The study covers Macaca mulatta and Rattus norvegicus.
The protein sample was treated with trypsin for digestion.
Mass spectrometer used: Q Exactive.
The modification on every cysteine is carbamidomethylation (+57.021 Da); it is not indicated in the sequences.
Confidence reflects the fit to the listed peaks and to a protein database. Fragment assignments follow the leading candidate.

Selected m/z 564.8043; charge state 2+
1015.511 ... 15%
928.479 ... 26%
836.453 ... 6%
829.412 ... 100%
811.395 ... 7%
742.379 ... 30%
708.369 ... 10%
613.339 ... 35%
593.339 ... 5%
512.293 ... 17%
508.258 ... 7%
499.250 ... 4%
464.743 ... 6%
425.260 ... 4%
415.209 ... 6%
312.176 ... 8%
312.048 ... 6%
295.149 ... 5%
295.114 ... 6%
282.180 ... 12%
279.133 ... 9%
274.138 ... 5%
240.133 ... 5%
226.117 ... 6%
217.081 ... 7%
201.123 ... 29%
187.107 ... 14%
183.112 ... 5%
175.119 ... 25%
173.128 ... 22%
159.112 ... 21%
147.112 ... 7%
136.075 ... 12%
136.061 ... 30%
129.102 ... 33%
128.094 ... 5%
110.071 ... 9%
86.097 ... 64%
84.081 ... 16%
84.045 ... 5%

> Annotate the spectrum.
immonium E-H2O = 84.045; immonium L/I = 86.097; immonium H = 110.071; int(SV-CO) = 159.112; a2 = 173.128; y1 = 175.119; b2-H2O = 183.112; int(SV) = 187.107; b2 = 201.123; int(SE) = 217.081; int(SVS) = 274.138; b3-H2O = 282.180; y2-NH3 = 295.149; y2 = 312.176; y7++ = 415.209; y3 = 425.260; y8++ = 464.743; y9-H2O++ = 499.250; y9++ = 508.258; y4 = 512.293; y5 = 613.339; y6 = 742.379; y7-H2O = 811.395; y7 = 829.412; y8 = 928.479; y9 = 1015.511

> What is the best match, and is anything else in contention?
LSVSETSLHR (very strong, 99%)